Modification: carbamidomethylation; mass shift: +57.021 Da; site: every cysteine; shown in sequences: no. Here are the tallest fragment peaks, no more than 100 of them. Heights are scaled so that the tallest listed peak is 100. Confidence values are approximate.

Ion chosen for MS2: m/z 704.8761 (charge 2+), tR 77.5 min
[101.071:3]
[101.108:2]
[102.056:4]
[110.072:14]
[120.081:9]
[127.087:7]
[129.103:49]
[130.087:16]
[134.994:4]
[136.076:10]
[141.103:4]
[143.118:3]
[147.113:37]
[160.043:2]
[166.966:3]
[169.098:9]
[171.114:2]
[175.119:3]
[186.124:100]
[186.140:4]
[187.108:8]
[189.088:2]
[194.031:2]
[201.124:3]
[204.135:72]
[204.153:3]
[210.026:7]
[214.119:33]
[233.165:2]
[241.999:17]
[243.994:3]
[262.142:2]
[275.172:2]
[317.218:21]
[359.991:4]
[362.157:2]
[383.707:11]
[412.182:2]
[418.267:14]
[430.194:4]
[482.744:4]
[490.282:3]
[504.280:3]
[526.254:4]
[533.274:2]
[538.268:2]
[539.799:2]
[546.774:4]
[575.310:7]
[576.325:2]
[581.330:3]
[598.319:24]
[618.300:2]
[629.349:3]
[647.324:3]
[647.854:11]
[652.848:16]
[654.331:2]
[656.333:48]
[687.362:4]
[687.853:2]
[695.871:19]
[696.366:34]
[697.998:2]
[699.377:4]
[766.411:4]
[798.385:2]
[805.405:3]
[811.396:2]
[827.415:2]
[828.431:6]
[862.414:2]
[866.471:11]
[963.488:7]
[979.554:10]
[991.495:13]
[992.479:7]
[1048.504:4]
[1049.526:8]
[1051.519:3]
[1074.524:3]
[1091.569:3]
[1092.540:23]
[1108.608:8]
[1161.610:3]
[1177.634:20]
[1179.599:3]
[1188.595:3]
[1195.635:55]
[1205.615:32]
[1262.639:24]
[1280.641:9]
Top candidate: NVSEIRQ(deam)YTLGK (confidence 99%)
Modified residues: deamidation on Q7; Elemental formula: C61H101N17O21; Calculated mass: 1407.7358 Da; Error: +1.3 ppm; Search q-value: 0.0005; Taxon: Mus musculus; Measured neutral mass: 1407.738 Da; Residues the ladder does not order: none
Peak labels:
186.124 a2
204.135 y2
1195.635 y10
129.103 y1-H2O
147.113 y1
696.366 prec-NH3^2+
214.119 b2
1205.615 b10
598.319 y10^2+
1262.639 b11
1092.540 b9
317.218 y3
1177.634 y10-H2O
695.871 prec-H2O^2+
130.087 y1-NH3
418.267 y4
991.495 b8
647.854 y11^2+
866.471 y7
979.554 y8
136.076 Imm-Y
187.108 y2-NH3
1108.608 y9
963.488 a8
828.431 b7
699.377 b6
546.774 b9^2+
430.194 b4
526.254 b5-NH3
102.056 Imm-E
1188.595 b10-NH3
1074.524 b9-H2O
1091.569 y9-NH3
490.282 y8^2+
581.330 y5
143.118 LG-CO internal
412.182 b4-H2O
171.114 LG internal
811.396 b7-NH3
101.108 Imm-K

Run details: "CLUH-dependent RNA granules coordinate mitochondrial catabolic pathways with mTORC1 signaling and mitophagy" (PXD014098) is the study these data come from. Sample species: Mus musculus. Recorded for this sample: material: primary hepatocytes; genotype: liver-specific Cluh knockout. Proteolytic enzyme: trypsin. Acquisition details: instrument Q Exactive, fragmentation HCD.